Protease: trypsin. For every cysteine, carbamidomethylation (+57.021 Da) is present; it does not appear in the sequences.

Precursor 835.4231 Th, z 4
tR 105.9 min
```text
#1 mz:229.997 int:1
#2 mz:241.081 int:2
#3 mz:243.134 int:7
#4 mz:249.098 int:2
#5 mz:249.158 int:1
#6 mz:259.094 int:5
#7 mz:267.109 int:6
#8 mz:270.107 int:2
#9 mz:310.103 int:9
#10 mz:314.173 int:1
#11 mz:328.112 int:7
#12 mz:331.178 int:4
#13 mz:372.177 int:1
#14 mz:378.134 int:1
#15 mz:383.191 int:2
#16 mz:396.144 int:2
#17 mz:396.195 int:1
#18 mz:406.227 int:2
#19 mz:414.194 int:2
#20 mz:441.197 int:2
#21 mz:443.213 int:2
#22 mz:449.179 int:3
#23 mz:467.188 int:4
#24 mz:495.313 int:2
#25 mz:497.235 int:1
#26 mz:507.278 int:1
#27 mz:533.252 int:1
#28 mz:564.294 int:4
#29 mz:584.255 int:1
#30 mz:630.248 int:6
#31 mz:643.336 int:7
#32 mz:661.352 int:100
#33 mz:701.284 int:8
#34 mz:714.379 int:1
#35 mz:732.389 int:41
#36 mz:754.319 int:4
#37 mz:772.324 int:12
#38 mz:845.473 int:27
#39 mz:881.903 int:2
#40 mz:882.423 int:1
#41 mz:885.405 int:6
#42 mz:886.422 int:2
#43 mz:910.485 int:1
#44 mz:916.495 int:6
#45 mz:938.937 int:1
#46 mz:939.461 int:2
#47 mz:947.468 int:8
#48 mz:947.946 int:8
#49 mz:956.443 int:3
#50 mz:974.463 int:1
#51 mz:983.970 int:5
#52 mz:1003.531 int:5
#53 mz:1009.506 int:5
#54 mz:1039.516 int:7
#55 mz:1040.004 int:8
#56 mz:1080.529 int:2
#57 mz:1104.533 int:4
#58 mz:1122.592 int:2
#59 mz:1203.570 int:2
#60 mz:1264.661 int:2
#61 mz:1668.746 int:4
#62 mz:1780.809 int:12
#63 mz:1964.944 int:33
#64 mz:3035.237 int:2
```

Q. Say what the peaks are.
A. 406.227 [y4], 507.278 [y5], 564.294 [y6], 661.352 [y7], 331.178 [y7^2], 732.389 [y8], 845.473 [y9], 916.495 [y10], 1003.531 [y11], 267.109 [b2], 396.144 [b3], 467.188 [b4], 630.248 [b5], 701.284 [b6], 772.324 [b7], 885.405 [b8], 443.213 [b8^2], 956.443 [b9], 1780.809 [b16], 947.468 [b17^2], 1964.944 [b18], 1039.516 [b19^2], 643.336 [y7-18], 714.379 [y8-18], 249.098 [b2-18], 378.134 [b3-18], 449.179 [b4-18], 754.319 [b7-18], 881.903 [b16-18^2], 882.423 [b16-17^2], 938.937 [b17-17^2], 974.463 [b18-17^2], 1203.570 [b22-17^2], 243.134 [internal-LE], 372.177 [internal-LEE], 414.194 [internal-PGTSA]

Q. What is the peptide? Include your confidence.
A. EHEAYAALADTMVQHILALEESALAPGTSATK (confidence 0.99)

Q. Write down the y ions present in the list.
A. y4, y5, y6, y7, y8, y9, y10 and y11.

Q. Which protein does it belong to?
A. NUP133 protein (SMACR_06181, A0A8S8ZYP3), residues 956 to 987.

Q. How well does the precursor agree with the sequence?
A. From the calculated m/z, 835.4198, an error of +4.0 ppm follows.

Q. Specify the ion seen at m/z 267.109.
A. The ion b2 gives the peak at m/z 267.109; it corresponds to the first 2 residues (EH), charge 1+.